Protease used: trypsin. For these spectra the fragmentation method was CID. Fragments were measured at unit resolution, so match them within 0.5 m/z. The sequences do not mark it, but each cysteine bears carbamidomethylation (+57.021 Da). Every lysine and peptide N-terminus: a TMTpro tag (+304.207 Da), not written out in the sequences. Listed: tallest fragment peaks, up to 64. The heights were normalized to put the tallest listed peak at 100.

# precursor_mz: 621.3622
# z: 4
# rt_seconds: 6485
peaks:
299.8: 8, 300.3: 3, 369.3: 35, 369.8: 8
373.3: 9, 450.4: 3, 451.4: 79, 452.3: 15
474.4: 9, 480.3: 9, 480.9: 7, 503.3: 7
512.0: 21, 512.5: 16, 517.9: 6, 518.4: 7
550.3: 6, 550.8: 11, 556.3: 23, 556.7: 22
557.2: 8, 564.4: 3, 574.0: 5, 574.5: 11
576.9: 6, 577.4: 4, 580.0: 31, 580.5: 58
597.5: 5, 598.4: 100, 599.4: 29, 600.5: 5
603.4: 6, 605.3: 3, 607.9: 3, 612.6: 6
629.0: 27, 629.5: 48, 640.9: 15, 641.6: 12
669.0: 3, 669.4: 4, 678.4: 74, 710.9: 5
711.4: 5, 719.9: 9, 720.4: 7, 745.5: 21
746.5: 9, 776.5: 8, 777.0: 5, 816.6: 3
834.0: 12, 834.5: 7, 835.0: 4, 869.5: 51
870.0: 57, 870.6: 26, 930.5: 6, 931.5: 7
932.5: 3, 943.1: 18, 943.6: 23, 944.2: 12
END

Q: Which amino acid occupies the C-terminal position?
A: Lysine (K)

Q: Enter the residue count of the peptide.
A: It has 14 residues.

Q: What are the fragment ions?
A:
| m/z | ion |
|---|---|
| 451.4 | y1 +K |
| 598.4 | y2 +F |
| 745.5 | y3 +F |
| 373.3 | y3^2 |
| 931.5 | y5 +DA |
| 369.3 | b1^2 +K |
| 834.5 | b2 +P |
| 640.9 | b6^2 |
| 669.4 | b7^2 +G |
| 719.9 | b8^2 +T |
| 776.5 | b9^2 +L |
| 834.0 | b10^2 +D |
| 869.5 | b11^2 +A |
| 943.1 | b12^2 +F |
| 580.5 | y2-H2O |
| 452.3 | y1+i |
| 599.4 | y2+i |
| 746.5 | y3+i |
| 932.5 | y5+i |

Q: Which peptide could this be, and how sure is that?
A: KPGNFQGTLDAFFK
Probability: 0.99

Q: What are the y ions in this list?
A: y1, y2, y3 and y5.

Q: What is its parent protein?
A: Mitochondrial glutathione transporter SLC25A40 (SLC25A40, Q8TBP6), residues 80 to 93.